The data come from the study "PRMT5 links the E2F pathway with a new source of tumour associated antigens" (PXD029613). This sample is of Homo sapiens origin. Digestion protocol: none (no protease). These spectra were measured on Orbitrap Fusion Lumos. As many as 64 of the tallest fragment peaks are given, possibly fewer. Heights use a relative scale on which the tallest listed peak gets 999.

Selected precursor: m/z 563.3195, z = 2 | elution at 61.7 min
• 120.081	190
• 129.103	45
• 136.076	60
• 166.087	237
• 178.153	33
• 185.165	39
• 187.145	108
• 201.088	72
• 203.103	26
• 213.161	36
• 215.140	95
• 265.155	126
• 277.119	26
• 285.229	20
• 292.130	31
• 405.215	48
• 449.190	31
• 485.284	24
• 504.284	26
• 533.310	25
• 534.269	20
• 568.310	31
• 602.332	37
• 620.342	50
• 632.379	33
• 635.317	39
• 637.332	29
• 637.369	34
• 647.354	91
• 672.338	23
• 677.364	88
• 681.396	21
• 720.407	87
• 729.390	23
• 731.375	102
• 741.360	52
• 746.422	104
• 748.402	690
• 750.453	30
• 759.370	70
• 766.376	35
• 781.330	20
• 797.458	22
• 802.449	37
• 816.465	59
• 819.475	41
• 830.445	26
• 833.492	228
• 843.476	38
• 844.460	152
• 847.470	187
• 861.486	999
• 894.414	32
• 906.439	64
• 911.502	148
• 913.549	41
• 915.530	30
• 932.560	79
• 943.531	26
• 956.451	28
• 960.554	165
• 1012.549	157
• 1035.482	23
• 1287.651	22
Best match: ITNKYQLVF - near certain, 99%
Modifications: none
Precursor mass error: +1.3 ppm
Explained intensity: 72%
Protein match: RNA polymerase I-specific transcription initiation factor RRN3 (RRN3, Q9NYV6)
Position in protein: 516-524
Taxon: Homo sapiens
Neutral mass: 1124.624 Da
Residues the ladder does not order: K4-Y5
Matched peaks:
• 120.081	190 "immonium F"
• 129.103	45 "?"
• 136.076	60 "immonium Y"
• 166.087	237 "y1"
• 178.153	33 "?"
• 185.165	39 "int LV-CO"
• 187.145	108 "a2"
• 201.088	72 "?"
• 203.103	26 "?"
• 213.161	36 "int LV"
• 215.140	95 "b2"
• 265.155	126 "y2"
• 277.119	26 "?"
• 285.229	20 "?"
• 292.130	31 "int YQ"
• 405.215	48 "int YQL"
• 449.190	31 "?"
• 485.284	24 "?"
• 504.284	26 "int YQLV"
• 533.310	25 "int KYQL"
• 534.269	20 "int NKYQ"
• 568.310	31 "?"
• 602.332	37 "b5-H2O"
• 620.342	50 "b5"
• 632.379	33 "?"
• 635.317	39 "?"
• 637.332	29 "?"
• 637.369	34 "?"
• 647.354	91 "?"
• 672.338	23 "?"
• 677.364	88 "?"
• 681.396	21 "?"
• 720.407	87 "a6"
• 729.390	23 "?"
• 731.375	102 "b6-NH3"
• 741.360	52 "?"
• 746.422	104 "?"
• 748.402	690 "b6"
• 750.453	30 "?"
• 759.370	70 "?"
• 766.376	35 "?"
• 781.330	20 "?"
• 797.458	22 "y6"
• 802.449	37 "?"
• 816.465	59 "?"
• 819.475	41 "?"
• 830.445	26 "?"
• 833.492	228 "a7"
• 843.476	38 "b7-H2O"
• 844.460	152 "b7-NH3"
• 847.470	187 "?"
• 861.486	999 "b7"
• 894.414	32 "?"
• 906.439	64 "?"
• 911.502	148 "y7"
• 913.549	41 "?"
• 915.530	30 "?"
• 932.560	79 "a8"
• 943.531	26 "b8-NH3"
• 956.451	28 "?"
• 960.554	165 "b8"
• 1012.549	157 "y8"
• 1035.482	23 "?"
• 1287.651	22 "?"
Another precursor seems to contribute: KEEVWSFEA (2+, m/z 562.77): b5 at 672.338; b6 at 759.370; b7 at 906.439; b8 at 1035.482